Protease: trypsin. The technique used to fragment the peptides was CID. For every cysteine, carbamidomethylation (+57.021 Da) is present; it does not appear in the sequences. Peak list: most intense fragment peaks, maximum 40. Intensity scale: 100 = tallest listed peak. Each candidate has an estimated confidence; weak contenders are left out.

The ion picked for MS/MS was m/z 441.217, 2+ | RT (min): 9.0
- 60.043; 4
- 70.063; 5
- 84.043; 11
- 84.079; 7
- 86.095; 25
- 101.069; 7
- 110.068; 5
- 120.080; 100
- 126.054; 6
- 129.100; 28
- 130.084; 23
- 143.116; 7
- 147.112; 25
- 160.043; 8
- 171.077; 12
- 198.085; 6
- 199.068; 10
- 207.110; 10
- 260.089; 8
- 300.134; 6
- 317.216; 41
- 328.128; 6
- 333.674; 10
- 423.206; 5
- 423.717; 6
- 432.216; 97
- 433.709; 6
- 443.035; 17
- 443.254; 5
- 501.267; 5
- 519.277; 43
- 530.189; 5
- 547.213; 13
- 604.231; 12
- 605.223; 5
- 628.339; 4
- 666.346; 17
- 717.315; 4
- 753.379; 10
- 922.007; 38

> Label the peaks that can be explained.
120.080 Imm-F, 432.216 precursor-H2O^2, 519.277 y5, 317.216 y3, 129.100 y1-H2O, 86.095 Imm-L/I, 147.112 y1, 130.084 y1-NH3, 666.346 y6, 547.213 b5-H2O, 604.231 b6-H2O, 84.043 Imm-Q-NH3, 199.068 b2-NH3, 753.379 y7, 333.674 y6^2, 260.089 internal SDG, 84.079 Imm-K-NH3, 101.069 a1, 198.085 b2-H2O, 605.223 b6-NH3, 501.267 y5-H2O, 60.043 Imm-S, 717.315 b7-H2O

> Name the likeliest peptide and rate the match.
QSFSDGLK
Match confidence: 99%

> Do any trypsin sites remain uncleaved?
Missed sites: 0.